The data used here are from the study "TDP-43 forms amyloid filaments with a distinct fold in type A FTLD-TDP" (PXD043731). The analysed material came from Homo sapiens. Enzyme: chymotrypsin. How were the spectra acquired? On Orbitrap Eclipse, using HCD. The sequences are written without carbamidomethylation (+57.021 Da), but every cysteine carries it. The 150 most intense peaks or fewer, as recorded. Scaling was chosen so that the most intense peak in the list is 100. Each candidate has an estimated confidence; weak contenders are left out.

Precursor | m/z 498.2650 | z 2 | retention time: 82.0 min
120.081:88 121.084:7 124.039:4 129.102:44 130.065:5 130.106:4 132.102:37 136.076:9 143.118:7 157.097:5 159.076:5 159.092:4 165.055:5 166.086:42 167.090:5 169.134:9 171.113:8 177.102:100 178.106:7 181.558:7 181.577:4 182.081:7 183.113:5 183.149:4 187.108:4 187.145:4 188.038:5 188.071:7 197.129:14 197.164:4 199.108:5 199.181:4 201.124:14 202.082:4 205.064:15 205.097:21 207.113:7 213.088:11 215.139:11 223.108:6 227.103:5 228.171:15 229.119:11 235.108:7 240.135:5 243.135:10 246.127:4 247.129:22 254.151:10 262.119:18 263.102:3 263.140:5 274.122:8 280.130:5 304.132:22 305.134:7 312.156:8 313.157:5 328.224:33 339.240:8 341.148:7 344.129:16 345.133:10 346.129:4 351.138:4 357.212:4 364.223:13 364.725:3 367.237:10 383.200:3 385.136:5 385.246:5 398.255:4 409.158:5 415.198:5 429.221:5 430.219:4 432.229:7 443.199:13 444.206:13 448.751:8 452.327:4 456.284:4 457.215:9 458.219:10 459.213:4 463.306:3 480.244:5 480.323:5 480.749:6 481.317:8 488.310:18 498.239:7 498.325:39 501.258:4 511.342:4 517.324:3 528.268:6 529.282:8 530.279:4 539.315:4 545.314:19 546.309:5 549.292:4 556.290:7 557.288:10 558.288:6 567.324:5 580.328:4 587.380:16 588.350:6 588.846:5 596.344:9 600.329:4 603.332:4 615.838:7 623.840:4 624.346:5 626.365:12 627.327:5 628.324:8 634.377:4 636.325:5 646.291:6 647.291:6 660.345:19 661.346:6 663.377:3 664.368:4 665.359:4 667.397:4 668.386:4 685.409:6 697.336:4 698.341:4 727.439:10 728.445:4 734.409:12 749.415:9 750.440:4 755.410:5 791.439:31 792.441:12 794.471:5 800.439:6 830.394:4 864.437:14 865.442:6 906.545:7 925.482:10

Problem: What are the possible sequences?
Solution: {"GFGM[Oxidation]VKIDL": "high"}

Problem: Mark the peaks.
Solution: 132.102 -> y1 +L | 247.129 -> y2 +D | 488.310 -> y4 +KI | 587.380 -> y5 +V | 734.409 -> y6 +M[Oxidation] | 791.439 -> y7 +G | 205.097 -> b2 +GF | 262.119 -> b3 +G | 409.158 -> b4 +M[Oxidation] | 636.325 -> b6 +VK | 749.415 -> b7 +I | 864.437 -> b8 +D | 229.119 -> y2-H2O | 727.439 -> y7-CH4SO | 685.409 -> b7-CH4SO | 800.439 -> b8-CH4SO | 177.102 -> a2 | 304.132 -> internal GM[Oxidation]V | 357.212 -> internal KID | 432.229 -> internal GM[Oxidation]VK | 456.284 -> internal VKID | 120.081 -> imm(F) | 121.084 -> imm(F) 13C | 178.106 -> a2 13C | 305.134 -> internal GM[Oxidation]V 13C | 728.445 -> y7-CH4SO 13C | 792.441 -> y7 13C | 865.442 -> b8 13C

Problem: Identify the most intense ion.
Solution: It is a2 at m/z 177.102: the first 2 residues (GF), charge 1+, minus CO.